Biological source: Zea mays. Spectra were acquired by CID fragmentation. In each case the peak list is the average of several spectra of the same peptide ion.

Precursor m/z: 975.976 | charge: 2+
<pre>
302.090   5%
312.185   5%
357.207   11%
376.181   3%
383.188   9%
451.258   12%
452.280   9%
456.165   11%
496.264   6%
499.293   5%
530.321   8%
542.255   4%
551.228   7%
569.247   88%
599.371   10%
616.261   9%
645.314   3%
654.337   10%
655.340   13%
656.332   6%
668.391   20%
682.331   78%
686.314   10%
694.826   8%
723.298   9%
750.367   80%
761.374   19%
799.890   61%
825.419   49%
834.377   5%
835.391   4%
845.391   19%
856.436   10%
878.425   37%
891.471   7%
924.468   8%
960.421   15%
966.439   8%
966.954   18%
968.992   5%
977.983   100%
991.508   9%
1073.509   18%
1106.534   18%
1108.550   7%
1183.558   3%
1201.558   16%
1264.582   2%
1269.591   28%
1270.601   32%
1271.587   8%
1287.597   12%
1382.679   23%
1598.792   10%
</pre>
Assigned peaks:
451.26  y3
750.37  y6
878.43  y7
991.51  y8
1106.53  y9
1269.59  y10
1382.68  y11
825.42  y14^2
302.09  b3
456.17  b5
569.25  b6
682.33  b7
845.39  b8
960.42  b9
1073.51  b10
1201.56  b11
1183.56  b11-H2O
654.34  a7
966.95  p-H2O^2
383.19  int(DPGL)
1270.60  y10+i
1271.59  y10+2i
Best match: ADDPGLIYDIQPSDYLR
Estimated probability: 99%
Close rivals: none found
Elemental formula: C87H131N21O30 | Share of listed intensity explained: 59% | Cleavages seen: 9 of 16